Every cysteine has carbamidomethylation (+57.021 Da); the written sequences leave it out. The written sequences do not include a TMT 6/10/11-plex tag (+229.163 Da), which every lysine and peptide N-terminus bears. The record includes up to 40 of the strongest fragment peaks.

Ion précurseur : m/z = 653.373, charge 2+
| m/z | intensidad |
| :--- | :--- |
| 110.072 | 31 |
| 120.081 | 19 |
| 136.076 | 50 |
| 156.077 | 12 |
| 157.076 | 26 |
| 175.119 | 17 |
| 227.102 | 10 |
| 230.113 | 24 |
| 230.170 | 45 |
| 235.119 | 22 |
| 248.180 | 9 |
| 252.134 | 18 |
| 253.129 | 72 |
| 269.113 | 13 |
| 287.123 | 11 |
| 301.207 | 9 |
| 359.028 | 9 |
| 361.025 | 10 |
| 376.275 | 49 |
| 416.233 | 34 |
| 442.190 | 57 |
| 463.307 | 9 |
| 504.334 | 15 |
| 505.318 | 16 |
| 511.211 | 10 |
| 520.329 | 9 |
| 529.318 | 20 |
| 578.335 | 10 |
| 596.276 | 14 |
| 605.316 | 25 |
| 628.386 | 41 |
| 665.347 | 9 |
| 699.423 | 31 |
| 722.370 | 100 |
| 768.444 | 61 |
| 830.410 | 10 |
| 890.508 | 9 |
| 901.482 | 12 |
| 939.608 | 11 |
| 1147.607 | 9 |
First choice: ADVLIENFR (0.55)
Observed mass: 1304.731 Da
Fragment assignments: 120.081: imm(F) | 175.119: y1 | 230.170: tag ion | 301.207: b1 | 416.233: b2 | 628.386: b4 | 890.508: y7

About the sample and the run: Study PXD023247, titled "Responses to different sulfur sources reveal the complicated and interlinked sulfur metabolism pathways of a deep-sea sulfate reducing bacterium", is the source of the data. The sample was taken from Oceanidesulfovibrio marinus. Sample conditions: run type: fraction series; strain: CS1; material: cells. Enzyme used for proteolysis: trypsin. The instrument was Q Exactive Plus, and the fragmentation method was HCD.